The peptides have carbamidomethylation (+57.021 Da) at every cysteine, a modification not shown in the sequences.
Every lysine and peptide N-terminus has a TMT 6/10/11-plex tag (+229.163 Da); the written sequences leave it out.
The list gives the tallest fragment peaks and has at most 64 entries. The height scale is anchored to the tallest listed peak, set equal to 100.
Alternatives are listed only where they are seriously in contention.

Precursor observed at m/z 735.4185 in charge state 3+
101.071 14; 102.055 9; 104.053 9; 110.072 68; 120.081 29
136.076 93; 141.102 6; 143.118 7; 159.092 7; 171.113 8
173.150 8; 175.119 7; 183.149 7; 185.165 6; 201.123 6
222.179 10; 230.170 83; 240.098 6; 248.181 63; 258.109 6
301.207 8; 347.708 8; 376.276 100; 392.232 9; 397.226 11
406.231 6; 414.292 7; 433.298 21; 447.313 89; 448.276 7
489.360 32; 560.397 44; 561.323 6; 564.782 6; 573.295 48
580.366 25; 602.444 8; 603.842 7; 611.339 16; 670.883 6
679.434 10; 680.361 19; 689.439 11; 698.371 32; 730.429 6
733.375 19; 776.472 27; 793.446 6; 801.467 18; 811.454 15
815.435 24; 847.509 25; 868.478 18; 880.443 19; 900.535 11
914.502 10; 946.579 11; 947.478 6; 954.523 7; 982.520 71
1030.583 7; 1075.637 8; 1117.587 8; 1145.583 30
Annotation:
102.055,imm E
120.081,imm F
136.076,imm Y
143.118,int LG-28
171.113,int LG
201.123,int SL
230.170,tag ion
301.207,b1
376.276,y1
447.313,y2
448.276,b2
560.397,y3
611.339,b3
680.361,b4-18
689.439,y4
698.371,b4
776.472,y5
793.446,b5-18
811.454,b5
847.509,y6
868.478,b6
946.579,y7
954.523,a7
982.520,b7
1117.587,a8
1145.583,b8
Matches: {"AFYSLGNYLVASEIAK": "high, 99%"}
Modifications: only the fixed ones | Precursor mass error: +1.9 ppm | Bond coverage: 15 of 15 | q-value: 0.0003 | Protein: UMP-CMP kinase 2, mitochondrial (Cmpk2, Q3U5Q7) | Position in protein: 305-320

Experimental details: The biological source of the sample is Mus musculus. Experimental condition: strain: C57BL/6J; material: heart left ventricle. The proteins underwent trypsin digestion. The measurements used Q Exactive as the mass spectrometer and HCD for fragmentation.